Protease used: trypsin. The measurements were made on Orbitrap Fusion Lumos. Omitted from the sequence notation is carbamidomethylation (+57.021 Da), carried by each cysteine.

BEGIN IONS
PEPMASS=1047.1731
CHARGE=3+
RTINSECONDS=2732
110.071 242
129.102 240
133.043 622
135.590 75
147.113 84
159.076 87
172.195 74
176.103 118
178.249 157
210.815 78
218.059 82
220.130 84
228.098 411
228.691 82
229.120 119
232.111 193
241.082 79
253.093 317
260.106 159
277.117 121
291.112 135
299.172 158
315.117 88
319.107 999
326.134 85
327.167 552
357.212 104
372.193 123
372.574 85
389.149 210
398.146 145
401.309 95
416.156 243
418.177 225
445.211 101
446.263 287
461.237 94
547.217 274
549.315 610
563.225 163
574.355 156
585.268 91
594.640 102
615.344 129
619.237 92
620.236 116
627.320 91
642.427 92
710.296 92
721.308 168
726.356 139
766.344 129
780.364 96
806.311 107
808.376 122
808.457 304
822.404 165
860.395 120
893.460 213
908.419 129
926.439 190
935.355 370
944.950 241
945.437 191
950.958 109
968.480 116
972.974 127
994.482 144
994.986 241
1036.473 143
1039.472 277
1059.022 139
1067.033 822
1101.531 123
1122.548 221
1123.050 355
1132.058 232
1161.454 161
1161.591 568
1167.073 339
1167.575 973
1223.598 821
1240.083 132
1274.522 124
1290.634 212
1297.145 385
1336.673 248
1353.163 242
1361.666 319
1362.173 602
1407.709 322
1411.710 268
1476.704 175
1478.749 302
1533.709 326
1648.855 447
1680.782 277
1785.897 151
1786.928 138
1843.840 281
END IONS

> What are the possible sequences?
{"TGCVEFLAEPYSHGLAALGNEDSFKAEVK": 0.99}

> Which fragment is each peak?
y1 (147.113), y4 (446.263), y5 (574.355), y7 (808.457), y11 (1223.598), y12 (1336.673), y13 (1407.709), y14 (1478.749), y16 (1648.855), y17 (1785.897), y17^2+ (893.460), y20^2+ (1067.033), y22^2+ (1167.073), y24^2+ (1297.145), y25^2+ (1361.666), y27^3+ (994.482), b2 (159.076), b3 (319.107), b4 (418.177), b5 (547.217), y1-18 (129.102), y3-18 (357.212), y21-18^2+ (1122.548), y21-17^2+ (1123.050), y25-17^2+ (1353.163), b8-18 (860.395), a3 (291.112), int CVE (389.149), int EFLA (461.237), H immonium (110.071), C(cam) immonium (133.043), y25^2+ isotope (1362.173)
Likely co-fragmented peptide: HDYFGGEEPEIGTNGFGLR (2+), giving b2 (253.093), b3 (416.156), y5 (549.315), b4 (563.225), b7 (806.311), b8 (935.355), b10 (1161.454)